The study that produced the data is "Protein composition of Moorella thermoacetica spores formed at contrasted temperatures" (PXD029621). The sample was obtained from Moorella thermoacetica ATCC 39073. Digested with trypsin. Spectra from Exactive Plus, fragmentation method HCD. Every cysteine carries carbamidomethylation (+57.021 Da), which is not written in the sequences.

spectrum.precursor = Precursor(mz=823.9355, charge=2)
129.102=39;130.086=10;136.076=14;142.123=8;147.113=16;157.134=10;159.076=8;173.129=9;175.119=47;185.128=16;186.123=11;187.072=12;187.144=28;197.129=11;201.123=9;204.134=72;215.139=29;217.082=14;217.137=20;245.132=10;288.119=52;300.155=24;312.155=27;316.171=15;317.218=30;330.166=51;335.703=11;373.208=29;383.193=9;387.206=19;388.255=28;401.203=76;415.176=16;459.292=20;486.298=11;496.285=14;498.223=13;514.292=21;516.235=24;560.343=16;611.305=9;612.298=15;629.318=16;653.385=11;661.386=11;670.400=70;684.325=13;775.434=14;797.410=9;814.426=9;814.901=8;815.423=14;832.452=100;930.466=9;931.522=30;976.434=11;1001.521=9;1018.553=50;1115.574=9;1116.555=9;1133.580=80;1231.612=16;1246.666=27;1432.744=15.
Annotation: y(1)+ +K = 147.113, y(2)+ +G = 204.134, y(3)+ +I = 317.218, y(4)+ +A = 388.255, y(5)+ +A = 459.292, y(6)+ +T = 560.343, y(7)+ +T = 661.386, y(8)+ +N = 775.434, y(9)+ +G = 832.452, y(10)+ +V = 931.522, y(11)+ +S = 1018.553, y(12)+ +D = 1133.580, y(13)+ +L = 1246.666, y(15)+ +DA = 1432.744, b(2)+ +IT = 215.139, b(3)+ +D = 330.166, b(4)+ +A = 401.203, b(5)+ +L = 514.292, b(6)+ +D = 629.318, b(8)+ +SV = 815.423, y(1)-H2O+ = 129.102, y(1)-NH3+ = 130.086, y(2)-H2O+ = 186.123, y(11)-NH3+ = 1001.521, y(12)-H2O+ = 1115.574, y(12)-NH3+ = 1116.555, b(2)-H2O+ = 197.129, b(3)-H2O+ = 312.155, b(4)-H2O+ = 383.193, b(6)-H2O+ = 611.305, b(8)-H2O+ = 797.410, a(2)+ = 187.144, a(4)+ = 373.208, internal-AL-CO = 157.134, internal-DA-CO = 159.076, internal-AL = 185.128, internal-DA = 187.072, internal-TD = 217.082, internal-TDA = 288.119, internal-DAL = 300.155
Putative peptide: ITDALDSVGNTTAAIGK
Confidence: secure
Alternatives: none
Mods: none
Molecular formula: C69H119N19O27
Mass error: +2.5 ppm
Matched intensity: 73%
Bonds covered: 15 of 16
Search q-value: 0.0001
Taxon: Moorella thermoacetica
Observed mass: 1645.856 Da